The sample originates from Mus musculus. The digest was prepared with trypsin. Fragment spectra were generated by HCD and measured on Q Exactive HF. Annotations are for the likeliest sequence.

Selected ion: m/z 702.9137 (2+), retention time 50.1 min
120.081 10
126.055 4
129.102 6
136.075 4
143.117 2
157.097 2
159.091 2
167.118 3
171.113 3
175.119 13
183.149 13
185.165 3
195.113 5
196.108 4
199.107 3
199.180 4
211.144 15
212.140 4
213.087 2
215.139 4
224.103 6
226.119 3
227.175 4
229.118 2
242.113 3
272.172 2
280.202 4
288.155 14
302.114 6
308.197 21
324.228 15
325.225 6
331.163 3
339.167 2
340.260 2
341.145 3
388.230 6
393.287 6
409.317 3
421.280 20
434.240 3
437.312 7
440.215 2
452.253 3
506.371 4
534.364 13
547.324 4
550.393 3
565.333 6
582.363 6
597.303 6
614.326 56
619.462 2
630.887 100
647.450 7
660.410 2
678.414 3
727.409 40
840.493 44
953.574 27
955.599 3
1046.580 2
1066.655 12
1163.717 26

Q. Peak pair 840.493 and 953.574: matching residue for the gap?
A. The gap amounts to 113.081; the matching residue is leucine or isoleucine (L/I) at residue mass 113.084.

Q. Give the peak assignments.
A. 630.887 (y11++), 614.326 (y5), 840.493 (y7), 727.409 (y6), 953.574 (y8), 1163.717 (y10), 308.197 (internal PPL), 421.280 (internal PPLL), 211.144 (internal PL), 324.228 (internal PLL), 175.119 (y1), 183.149 (internal PL-CO), 534.364 (internal PPLLL), 1066.655 (y9), 437.312 (internal PLLL), 647.450 (internal PPLLLL), 224.103 (b3-H2O), 565.333 (b6), 582.363 (y10++), 388.230 (y3), 597.303 (y5-NH3), 195.113 (internal PP), 547.324 (b6-H2O), 199.180 (internal LL-CO), 227.175 (internal LL), 242.113 (b3), 678.414 (b7), 167.118 (internal PP-CO), 452.253 (b5), 550.393 (internal PLLLL), 434.240 (b5-H2O), 341.145 (internal PEN), 660.410 (b7-H2O), 340.260 (internal LLL), 440.215 (internal PENV), 339.167 (b4)

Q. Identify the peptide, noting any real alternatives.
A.
1) GSPPLLLLPENVR (prob. 99%)

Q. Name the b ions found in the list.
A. b3, b4, b5, b6 and b7.